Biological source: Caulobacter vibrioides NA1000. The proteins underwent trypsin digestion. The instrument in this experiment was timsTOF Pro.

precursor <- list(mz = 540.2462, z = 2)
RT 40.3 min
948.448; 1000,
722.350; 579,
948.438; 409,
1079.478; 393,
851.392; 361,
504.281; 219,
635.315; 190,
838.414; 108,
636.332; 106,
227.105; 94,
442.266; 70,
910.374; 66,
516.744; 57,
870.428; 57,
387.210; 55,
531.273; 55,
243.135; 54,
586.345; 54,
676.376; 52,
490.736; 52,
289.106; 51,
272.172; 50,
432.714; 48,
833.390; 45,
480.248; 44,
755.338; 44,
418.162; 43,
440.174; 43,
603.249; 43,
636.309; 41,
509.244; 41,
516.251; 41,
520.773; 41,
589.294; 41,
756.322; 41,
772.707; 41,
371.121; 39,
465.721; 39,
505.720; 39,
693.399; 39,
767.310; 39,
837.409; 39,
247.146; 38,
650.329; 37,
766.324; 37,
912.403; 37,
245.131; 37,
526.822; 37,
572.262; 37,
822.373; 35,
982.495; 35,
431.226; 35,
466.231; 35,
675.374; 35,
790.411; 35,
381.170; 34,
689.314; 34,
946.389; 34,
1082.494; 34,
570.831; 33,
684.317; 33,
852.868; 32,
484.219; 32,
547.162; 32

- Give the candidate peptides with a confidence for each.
  #1 MPESMSIER: 0.99

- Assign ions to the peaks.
  504.28 → y4
635.32 → y5
722.35 → y6
851.39 → y7
948.45 → y8
833.39 → y7-H2O
465.72 → y8-H2O++
1079.48 → p
243.14 → int(IE)

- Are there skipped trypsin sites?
  It has none.

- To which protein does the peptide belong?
  cysteine synthase (CCNA_03740, A0A0H3CE62), residues 114 to 122.